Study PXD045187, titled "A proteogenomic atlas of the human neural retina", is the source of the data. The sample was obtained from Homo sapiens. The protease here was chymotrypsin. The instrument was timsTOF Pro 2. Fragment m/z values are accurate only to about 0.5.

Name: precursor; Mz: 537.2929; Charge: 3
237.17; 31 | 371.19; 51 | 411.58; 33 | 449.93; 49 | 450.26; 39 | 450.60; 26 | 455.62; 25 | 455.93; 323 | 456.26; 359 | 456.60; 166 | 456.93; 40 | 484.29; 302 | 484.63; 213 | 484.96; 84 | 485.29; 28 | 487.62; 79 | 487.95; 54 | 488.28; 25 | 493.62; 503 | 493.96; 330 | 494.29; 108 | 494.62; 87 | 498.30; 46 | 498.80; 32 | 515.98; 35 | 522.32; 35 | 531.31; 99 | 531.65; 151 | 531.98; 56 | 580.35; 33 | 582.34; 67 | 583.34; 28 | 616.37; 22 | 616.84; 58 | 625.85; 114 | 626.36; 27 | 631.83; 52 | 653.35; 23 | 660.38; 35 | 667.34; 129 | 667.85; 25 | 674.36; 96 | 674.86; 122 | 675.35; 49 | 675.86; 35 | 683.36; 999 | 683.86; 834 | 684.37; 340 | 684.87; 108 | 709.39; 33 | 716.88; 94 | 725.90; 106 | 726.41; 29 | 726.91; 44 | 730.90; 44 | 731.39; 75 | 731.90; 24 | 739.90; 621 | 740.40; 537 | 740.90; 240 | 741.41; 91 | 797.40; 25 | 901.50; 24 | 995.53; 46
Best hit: KRHSAEAKSPASDLL
Probability: 0.99
Modifications: none
Source protein: Interphotoreceptor matrix proteoglycan 1 (IMPG1, Q17R60)
Location: 309-323
Organism: Homo sapiens
Fragment assignments:
mz,ion
456.26,b_13 3+
493.62,b_14 3+
498.30,b_9 2+
515.98,y_10 2+
531.65,precursor-H2O 3+
580.35,b_5
582.34,b_11 2+
625.85,b_12 2+
674.36,b_13-H2O 2+
683.36,b_13 2+
709.39,b_6
739.90,b_14 2+
901.50,y_9
995.53,b_9